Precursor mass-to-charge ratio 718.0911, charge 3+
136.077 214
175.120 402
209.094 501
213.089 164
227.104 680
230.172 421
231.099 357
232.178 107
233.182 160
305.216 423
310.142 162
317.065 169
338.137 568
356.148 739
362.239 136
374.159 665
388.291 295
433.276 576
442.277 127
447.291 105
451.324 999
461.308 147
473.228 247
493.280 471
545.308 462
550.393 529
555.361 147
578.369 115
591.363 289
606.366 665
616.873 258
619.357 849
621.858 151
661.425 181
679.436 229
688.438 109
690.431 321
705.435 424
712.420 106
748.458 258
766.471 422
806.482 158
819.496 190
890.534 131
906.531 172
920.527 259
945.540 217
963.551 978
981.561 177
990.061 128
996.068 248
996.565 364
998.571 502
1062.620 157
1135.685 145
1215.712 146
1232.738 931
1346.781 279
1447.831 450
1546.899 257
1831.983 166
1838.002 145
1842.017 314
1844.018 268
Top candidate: (+304.21)-GMIVTNPGTK(+304.21)PSSVR (0.99)
Explained intensity: 29%; Backbone bonds with an ion: 9 of 14; Residues whose order the peaks leave open: G8-K10, P11-V14
Explained peaks: y_9 (1232.738); b_3 (606.366); b_2 (493.280); y_5 (545.308); y_11 (1447.831); b_4 (705.435); tag ion (305.216); y_1 (175.120); y_10 (1346.781); b_6 (920.527); y_9 2+ (616.873); y_12 (1546.899); b_5 (806.482); y_9-NH3 (1215.712); y_8 (1135.685); b_1 (362.239); a_3 (578.369); PGTK(+304.21) internal (688.438); prec-NH3 3+ (712.420)

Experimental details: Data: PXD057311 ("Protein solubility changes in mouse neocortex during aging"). The sample was prepared from Mus musculus. Sample conditions: run type: fraction series; material: neocortex; fraction: basic pH fraction 20. Digestion enzyme: trypsin. Spectra were recorded on Orbitrap Exploris 480 using HCD fragmentation.